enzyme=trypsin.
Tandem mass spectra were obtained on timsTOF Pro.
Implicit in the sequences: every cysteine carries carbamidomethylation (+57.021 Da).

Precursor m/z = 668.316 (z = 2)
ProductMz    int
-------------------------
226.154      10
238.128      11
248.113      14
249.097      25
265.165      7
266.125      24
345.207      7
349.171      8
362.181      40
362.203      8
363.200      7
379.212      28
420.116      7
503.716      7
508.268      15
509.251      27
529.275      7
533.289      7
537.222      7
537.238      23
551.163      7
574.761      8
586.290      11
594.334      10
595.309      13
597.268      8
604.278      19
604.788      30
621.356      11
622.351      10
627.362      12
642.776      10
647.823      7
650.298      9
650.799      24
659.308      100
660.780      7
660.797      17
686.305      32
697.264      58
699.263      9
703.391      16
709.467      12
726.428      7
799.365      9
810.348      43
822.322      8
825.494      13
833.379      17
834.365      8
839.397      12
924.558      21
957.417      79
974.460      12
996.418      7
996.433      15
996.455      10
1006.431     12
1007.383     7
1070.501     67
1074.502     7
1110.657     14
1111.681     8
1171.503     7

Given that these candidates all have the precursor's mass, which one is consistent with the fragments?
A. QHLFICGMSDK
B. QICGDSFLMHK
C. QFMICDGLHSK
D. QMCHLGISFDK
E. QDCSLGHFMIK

Choose A, QHLFICGMSDK. Number of matched b and y ions: 9 for A, 1 for B, 1 for C, 2 for D and 1 for E.

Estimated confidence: secure
Interpreted peaks:
238.13 → a2
248.11 → b2-H2O
249.10 → b2-NH3
266.13 → b2
349.17 → y3
362.18 → b3-NH3
379.21 → b3
508.27 → b4-H2O
509.25 → b4-NH3
537.24 → y5
604.28 → y10 2+
621.36 → b5-H2O
659.31 → precursor-H2O 2+
697.26 → y6
810.35 → y7
957.42 → y8
1070.50 → y9
1171.50 → b10-H2O